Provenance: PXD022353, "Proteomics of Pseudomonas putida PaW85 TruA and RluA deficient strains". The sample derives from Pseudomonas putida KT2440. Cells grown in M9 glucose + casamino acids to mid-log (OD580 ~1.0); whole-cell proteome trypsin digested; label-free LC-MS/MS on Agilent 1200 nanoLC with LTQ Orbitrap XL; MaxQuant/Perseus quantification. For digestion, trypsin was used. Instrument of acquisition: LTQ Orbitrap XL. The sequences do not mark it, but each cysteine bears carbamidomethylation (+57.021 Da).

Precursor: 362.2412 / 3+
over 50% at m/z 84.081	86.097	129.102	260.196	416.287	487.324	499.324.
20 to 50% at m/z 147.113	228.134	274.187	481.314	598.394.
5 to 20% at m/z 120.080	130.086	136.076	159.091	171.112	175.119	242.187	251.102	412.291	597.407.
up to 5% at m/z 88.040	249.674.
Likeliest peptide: KLVASVAGVLK
Conf.: near certain, 99%
Competing matches: none close
Chemical formula: C50H93N13O13
Theoretical neutral mass: 1083.7016 Da
Precursor mass error: +0.2 ppm
Share of listed intensity explained: 86%
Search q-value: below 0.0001
Protein: Probable cytosol aminopeptidase (pepA, Q88P73)
Location: 91-101
Species: Pseudomonas putida
Matched peaks:
* 147.113 = y1
* 260.196 = y2
* 416.287 = y4
* 487.324 = y5
* 242.187 = b2
* 412.291 = b4
* 499.324 = b5
* 598.394 = b6
* 129.102 = y1-18
* 130.086 = y1-17
* 481.314 = b5-18
* 171.112 = int VA
* 228.134 = int VAG
* 84.081 = imm(K-17)
* 86.097 = imm(L/I)